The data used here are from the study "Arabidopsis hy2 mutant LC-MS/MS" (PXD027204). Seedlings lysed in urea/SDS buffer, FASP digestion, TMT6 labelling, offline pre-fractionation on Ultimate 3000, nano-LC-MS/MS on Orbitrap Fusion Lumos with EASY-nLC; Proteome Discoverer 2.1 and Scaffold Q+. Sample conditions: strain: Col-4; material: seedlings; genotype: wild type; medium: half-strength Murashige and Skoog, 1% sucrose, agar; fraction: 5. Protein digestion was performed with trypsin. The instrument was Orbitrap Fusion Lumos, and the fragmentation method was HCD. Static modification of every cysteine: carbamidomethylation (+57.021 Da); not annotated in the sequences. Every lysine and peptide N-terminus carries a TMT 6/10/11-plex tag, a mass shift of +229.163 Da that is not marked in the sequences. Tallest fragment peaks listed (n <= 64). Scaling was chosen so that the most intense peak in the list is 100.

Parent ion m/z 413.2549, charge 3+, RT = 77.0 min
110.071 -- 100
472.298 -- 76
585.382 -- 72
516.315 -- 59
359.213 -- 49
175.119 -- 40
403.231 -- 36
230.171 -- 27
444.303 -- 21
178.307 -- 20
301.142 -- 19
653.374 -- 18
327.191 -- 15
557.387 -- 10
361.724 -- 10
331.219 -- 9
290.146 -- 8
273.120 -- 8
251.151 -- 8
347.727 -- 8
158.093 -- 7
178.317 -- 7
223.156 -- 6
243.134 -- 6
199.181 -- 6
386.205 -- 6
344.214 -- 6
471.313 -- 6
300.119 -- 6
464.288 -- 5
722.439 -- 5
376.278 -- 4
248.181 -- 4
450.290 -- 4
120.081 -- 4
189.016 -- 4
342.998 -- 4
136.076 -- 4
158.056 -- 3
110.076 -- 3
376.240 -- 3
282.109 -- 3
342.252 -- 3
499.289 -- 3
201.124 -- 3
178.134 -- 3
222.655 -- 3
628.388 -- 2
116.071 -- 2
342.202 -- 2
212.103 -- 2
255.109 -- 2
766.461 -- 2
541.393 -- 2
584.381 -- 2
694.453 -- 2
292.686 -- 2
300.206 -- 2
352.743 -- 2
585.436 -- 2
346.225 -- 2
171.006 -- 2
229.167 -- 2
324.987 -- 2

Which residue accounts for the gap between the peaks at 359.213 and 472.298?
Delta = 113.085; match: leucine or isoleucine (L/I) (residue mass 113.084).

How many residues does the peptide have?
It has 8 residues.

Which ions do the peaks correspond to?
{"175.119": "y1 +R", "290.146": "y2 +D", "403.231": "y3 +L", "516.315": "y4 +L", "653.374": "y5 +H", "327.191": "y5++", "766.461": "y6 +L", "359.213": "b1 +E", "472.298": "b2 +I", "585.382": "b3 +L", "722.439": "b4 +H", "361.724": "b4++", "158.093": "y1-NH3", "273.120": "y2-NH3", "386.205": "y3-NH3", "499.289": "y4-NH3", "331.219": "a1", "444.303": "a2", "557.387": "a3", "223.156": "int(LH-CO)", "251.151": "int(LH)", "342.202": "int(LLD)", "110.071": "Imm-H", "230.171": "tag ion"}

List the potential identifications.
EILHLLDR (secure)

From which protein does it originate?
Smr domain-containing protein (AN1_LOCUS5513, A0A654EMT5), residues 316 to 323; number of other genes with the same peptide: 3.

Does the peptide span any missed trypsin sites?
None.